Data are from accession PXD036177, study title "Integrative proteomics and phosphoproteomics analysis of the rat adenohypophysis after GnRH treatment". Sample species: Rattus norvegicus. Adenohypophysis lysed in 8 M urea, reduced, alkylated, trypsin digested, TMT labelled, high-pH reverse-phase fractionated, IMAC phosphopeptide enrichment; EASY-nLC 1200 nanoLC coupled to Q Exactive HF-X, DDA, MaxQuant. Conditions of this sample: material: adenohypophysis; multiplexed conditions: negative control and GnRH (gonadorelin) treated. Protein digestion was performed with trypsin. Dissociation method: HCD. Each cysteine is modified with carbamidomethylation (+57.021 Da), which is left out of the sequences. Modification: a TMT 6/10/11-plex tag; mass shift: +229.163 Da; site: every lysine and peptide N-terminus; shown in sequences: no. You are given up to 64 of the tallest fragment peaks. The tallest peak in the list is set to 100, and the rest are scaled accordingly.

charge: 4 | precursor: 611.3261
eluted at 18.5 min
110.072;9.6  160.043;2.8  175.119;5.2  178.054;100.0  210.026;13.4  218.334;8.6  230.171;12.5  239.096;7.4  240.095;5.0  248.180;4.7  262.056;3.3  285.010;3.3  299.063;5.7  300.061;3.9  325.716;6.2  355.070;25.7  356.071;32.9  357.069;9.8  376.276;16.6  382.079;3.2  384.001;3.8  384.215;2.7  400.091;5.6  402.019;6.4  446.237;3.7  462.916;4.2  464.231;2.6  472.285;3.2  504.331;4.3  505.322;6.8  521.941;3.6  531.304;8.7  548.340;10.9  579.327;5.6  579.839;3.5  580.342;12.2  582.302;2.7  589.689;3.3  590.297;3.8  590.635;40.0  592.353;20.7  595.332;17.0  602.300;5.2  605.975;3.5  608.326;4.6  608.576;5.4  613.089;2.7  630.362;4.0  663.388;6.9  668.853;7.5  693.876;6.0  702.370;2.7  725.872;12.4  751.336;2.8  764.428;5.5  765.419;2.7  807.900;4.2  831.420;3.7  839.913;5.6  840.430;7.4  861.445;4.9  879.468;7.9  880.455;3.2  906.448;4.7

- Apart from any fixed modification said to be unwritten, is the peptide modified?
  Yes, it is modified: oxidation on M8.

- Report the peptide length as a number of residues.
  Its length is 16 residues.

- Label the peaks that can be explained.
  376.276 is y1 +K; 505.322 is y2 +E; 592.353 is y3 +S; 663.388 is y4 +A; 764.428 is y5 +T; 879.468 is y6 +D; 531.304 is b6 2+; 595.332 is b7 2+ +Q; 668.853 is b8 2+ +M[+15.9949]; 725.872 is b9 2+ +N; 861.445 is y6-H2O; 831.420 is b11-NH3 2+; 230.171 is intact tag

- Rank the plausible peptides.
  1. SKGESNQM[+15.9949]NLDTASEK: 99%

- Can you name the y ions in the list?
  y1, y2, y3, y4, y5 and y6.